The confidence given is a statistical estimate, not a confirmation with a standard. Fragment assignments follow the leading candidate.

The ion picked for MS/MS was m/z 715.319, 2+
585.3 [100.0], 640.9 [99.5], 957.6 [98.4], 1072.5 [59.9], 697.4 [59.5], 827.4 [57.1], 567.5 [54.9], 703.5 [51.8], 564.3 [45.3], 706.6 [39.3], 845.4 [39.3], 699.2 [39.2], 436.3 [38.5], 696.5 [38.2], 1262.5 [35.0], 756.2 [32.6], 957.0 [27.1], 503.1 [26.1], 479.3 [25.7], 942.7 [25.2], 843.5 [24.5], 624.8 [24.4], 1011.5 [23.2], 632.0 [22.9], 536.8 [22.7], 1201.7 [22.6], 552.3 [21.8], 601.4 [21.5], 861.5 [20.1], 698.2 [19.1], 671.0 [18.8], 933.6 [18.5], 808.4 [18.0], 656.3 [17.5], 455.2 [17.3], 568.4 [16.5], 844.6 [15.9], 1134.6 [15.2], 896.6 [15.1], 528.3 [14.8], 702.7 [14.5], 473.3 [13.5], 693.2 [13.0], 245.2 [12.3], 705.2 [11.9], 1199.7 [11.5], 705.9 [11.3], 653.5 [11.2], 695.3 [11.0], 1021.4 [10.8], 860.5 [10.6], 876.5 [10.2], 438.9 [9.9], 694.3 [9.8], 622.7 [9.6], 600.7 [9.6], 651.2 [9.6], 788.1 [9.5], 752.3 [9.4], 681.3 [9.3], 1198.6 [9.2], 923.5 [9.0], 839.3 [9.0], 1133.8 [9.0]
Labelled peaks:
- 528.3: y4
- 585.3: y5
- 656.3: y6
- 860.5: y8
- 957.6: y9
- 479.3: y9 2+
- 1072.5: y10
- 536.8: y10 2+
- 1201.7: y11
- 601.4: y11 2+
- 473.3: b4
- 845.4: b8
- 640.9: b12 2+
- 455.2: b4-H2O
- 552.3: b5-H2O
- 756.2: b7-H2O
- 827.4: b8-H2O
- 1021.4: b10-H2O
- 1134.6: b11-H2O
- 1262.5: b12-H2O
- 706.6: p-H2O 2+
Plausible peptides:
* EVEDPFGAGHLQM | very likely
Mods: none
Intensity explained: 47%
Cleavages seen: 8 of 12
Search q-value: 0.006
Order taken from the database: E1-V2, F6-G7, H10-Q12

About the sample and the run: Source species: Bacteroides thetaiotaomicron. The digest was prepared with trypsin. These are CID spectra acquired on LTQ Orbitrap Classic. Fragment masses are of low resolution, good to about 0.5 m/z.